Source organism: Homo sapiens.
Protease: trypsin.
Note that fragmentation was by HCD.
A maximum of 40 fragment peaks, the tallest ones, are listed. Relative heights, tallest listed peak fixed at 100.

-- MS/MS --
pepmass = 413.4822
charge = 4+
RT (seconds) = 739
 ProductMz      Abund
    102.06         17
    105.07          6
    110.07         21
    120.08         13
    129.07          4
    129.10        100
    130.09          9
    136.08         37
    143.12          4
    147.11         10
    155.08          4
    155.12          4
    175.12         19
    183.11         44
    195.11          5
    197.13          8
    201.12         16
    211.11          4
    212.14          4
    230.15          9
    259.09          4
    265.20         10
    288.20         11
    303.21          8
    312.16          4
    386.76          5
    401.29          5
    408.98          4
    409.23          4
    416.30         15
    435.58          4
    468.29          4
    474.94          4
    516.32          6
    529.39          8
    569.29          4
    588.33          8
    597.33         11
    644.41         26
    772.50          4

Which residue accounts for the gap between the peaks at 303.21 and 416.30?
The two peaks differ by 113.09; this matches leucine or isoleucine (L/I), residue mass 113.08.

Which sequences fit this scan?
1) EVTKEEYKDILRK (confidence 0.99)

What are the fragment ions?
y1 147.11 | y2 303.21 | y3 416.30 | y4 529.39 | y4^2+ 265.20 | y5 644.41 | y6 772.50 | y6^2+ 386.76 | y7^2+ 468.29 | y9^2+ 597.33 | y11^3+ 474.94 | y1-H2O 129.10 | y1-NH3 130.09 | y9-H2O^2+ 588.33 | b2-H2O 211.11 | b3-H2O 312.16 | b5-H2O 569.29 | a1 102.06 | a2 201.12 | prec-H2O^4+ 408.98 | prec-NH3^4+ 409.23 | internal-TK-H2O 212.14 | internal-TK 230.15 | internal-EE 259.09 | imm Y 136.08

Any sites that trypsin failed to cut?
After K4, K8 and R12; 3 in total.

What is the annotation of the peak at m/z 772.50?
That's y6 at m/z 772.50, in other words the last 6 residues (KDILRK), charge 1+.

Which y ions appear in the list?
y1, y2, y3, y4, y5, y6, y7, y9 and y11.

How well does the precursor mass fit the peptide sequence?
Compared with the calculated m/z (413.4820), the error amounts to +0.5 ppm.